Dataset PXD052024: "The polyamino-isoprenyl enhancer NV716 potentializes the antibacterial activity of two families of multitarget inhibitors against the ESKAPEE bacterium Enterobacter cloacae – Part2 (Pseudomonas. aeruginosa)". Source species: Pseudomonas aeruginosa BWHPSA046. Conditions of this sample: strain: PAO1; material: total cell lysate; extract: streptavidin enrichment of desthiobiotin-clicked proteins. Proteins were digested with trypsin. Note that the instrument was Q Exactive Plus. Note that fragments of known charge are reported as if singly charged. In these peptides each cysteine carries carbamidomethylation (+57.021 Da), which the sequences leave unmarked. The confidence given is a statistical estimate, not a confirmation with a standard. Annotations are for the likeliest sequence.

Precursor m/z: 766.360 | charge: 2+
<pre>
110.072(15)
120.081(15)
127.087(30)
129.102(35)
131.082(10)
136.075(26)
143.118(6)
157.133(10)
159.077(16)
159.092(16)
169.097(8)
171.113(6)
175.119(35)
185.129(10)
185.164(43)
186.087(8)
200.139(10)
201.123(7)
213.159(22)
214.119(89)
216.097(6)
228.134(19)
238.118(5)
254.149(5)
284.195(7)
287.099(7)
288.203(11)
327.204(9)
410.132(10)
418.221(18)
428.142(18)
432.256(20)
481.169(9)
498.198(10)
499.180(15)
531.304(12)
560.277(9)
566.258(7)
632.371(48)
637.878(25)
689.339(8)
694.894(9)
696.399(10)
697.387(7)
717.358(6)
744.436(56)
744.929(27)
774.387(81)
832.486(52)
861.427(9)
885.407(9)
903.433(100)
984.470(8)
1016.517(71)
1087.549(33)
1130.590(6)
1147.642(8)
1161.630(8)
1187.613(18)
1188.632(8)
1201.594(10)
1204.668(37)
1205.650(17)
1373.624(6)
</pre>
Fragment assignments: y(1) +R 175.119; y(3) +GW 418.221; y(4) +I 531.304; y(6) +GE 717.358; y(7) +G 774.387; y(8) +E 903.433; y(9) +L 1016.517; y(10) +A 1087.549; y(11) +N 1201.594; y(13) +GD 1373.624; b(2) +SA 159.077; b(3) +G 216.097; y(8)-H2O 885.407; b(5)-NH3 428.142; b(6)-H2O 498.198; b(6)-NH3 499.180; a(2) 131.082; GDN internal 287.099; imm(W) 159.092
Possible identities:
1. SAGDNALEGGEIGWR (99%)
Modifications: none
Matched intensity: 37%
Species: Pseudomonas aeruginosa
Order taken from the database: S1-A2, G10-E11, G13-W14